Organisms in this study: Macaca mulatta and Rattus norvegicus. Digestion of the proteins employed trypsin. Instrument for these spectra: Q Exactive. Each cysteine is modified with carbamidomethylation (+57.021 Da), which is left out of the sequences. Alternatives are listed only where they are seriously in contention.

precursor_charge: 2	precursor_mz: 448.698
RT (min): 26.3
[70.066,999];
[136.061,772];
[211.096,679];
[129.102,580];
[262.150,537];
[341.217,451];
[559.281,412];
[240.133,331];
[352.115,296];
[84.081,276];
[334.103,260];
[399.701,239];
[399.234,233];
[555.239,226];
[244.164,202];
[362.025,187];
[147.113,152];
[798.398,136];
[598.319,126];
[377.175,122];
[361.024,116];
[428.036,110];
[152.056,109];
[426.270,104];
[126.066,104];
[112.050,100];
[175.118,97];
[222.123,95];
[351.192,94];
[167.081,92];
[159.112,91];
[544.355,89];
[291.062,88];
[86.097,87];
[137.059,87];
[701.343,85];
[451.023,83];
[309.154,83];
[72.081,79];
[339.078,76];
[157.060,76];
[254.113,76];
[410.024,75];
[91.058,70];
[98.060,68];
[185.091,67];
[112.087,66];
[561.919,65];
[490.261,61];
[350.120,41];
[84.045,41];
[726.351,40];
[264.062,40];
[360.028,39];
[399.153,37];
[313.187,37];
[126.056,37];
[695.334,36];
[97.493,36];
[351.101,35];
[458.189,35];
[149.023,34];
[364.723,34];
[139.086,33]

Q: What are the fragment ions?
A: 175.118 y1 +R | 262.150 y2 +S | 377.175 y3 +D | 490.261 y4 +I | 240.133 b2 +[Gln->pyro-Glu]-QK | 559.281 y5-H3PO4 | 222.123 b2-H2O | 309.154 b3-H3PO4 | 84.045 a1 | 84.081 imm. K-NH3 | 86.097 imm. L/I | 112.087 imm. R-NH3

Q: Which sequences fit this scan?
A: [Gln->pyro-Glu]-QKS[Phospho]IDSR
Estimated probability: 0.99

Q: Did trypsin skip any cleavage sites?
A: n = 1; after K2.